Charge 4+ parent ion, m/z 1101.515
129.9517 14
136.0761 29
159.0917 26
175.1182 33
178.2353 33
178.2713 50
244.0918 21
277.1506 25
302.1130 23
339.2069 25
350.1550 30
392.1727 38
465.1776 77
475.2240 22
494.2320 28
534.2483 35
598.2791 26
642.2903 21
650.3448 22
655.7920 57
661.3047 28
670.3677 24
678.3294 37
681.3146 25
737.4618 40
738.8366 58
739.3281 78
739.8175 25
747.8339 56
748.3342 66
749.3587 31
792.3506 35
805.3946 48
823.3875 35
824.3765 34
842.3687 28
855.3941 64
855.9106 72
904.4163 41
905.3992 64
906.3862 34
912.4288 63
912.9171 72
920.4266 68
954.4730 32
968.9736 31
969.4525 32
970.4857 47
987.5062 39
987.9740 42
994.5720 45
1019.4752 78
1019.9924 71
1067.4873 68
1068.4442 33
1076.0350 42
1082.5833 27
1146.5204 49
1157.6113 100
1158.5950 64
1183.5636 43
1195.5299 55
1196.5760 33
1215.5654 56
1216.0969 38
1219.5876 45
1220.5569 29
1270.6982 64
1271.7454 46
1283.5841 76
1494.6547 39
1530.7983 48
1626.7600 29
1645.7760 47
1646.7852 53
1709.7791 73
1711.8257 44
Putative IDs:
- DPQSHLNQFQDTTIYWDYLTLNPESIHQITYM(+15.99)FGDR (0.90)
PTMs: oxidation on M32 | Theoretical neutral mass: 4402.0277 Da | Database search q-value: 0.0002 | Stretches of unproven order: D1-L6, T12-Y18, P23-I26, Q28-I29, T30-M32, F33-D35
Annotation:
175.1182 → y1
494.2320 → y4
905.3992 → y7
1146.5204 → y9
1283.5841 → y10
642.2903 → y10²⁺
1709.7791 → y14
855.3941 → y14²⁺
912.4288 → y15²⁺
968.9736 → y16²⁺
1019.4752 → y17²⁺
1076.0350 → y18²⁺
678.3294 → b6
792.3506 → b7
920.4266 → b8
1067.4873 → b9
534.2483 → b9²⁺
1195.5299 → b10
598.2791 → b10²⁺
655.7920 → b11²⁺
1219.5876 → y10-CH4SO
661.3047 → b6-NH3
1494.6547 → b13-H2O
747.8339 → b13-H2O²⁺
748.3342 → b13-NH3²⁺
465.1776 → internal YWD
136.0761 → Imm-Y
159.0917 → Imm-W

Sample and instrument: Protein cleavage by trypsin. Ions fragmented via HCD.